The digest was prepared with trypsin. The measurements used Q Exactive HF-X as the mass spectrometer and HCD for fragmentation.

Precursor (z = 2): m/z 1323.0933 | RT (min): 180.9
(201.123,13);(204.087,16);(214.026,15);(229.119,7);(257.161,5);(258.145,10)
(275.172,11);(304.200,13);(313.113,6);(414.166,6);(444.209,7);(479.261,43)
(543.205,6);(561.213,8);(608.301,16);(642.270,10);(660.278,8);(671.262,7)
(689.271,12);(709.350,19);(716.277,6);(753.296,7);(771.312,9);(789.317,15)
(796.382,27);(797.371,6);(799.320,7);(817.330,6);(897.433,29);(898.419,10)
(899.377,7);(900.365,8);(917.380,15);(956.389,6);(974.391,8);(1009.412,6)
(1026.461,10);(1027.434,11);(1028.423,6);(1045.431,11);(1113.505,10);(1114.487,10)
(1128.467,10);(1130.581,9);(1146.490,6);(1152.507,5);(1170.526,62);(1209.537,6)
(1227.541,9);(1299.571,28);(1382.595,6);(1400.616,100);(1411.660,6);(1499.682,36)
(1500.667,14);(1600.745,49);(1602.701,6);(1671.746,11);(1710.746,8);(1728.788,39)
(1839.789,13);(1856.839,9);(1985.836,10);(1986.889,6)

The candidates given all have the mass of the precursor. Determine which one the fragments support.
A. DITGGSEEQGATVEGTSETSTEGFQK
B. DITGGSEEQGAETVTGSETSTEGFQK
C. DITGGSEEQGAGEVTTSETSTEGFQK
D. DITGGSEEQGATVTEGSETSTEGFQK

D, DITGGSEEQGATVTEGSETSTEGFQK. Counting the matched b and y ions gives 22 for A, 20 for B, 19 for C and 24 for D.

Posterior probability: 99%
Peak labels:
| m/z | ion |
|---|---|
| 201.12 | a2 |
| 229.12 | b2 |
| 257.16 | y2-H2O |
| 258.15 | y2-NH3 |
| 275.17 | y2 |
| 444.21 | b5 |
| 479.26 | y4 |
| 608.30 | y5 |
| 642.27 | b7-H2O |
| 660.28 | b7 |
| 709.35 | y6 |
| 771.31 | b8-H2O |
| 789.32 | b8 |
| 796.38 | y7 |
| 897.43 | y8 |
| 899.38 | b9-H2O |
| 900.37 | b9-NH3 |
| 917.38 | b9 |
| 956.39 | b10-H2O |
| 974.39 | b10 |
| 1026.46 | y9 |
| 1027.43 | b11-H2O |
| 1028.42 | b11-NH3 |
| 1045.43 | b11 |
| 1113.51 | y10 |
| 1128.47 | b12-H2O |
| 1146.49 | b12 |
| 1152.51 | y11-H2O |
| 1170.53 | y11 |
| 1227.54 | b13-H2O |
| 1299.57 | y12 |
| 1382.60 | y13-H2O |
| 1400.62 | y13 |
| 1499.68 | y14 |
| 1600.75 | y15 |
| 1602.70 | b17-NH3 |
| 1671.75 | y16 |
| 1728.79 | y17 |
| 1839.79 | y18-NH3 |
| 1856.84 | y18 |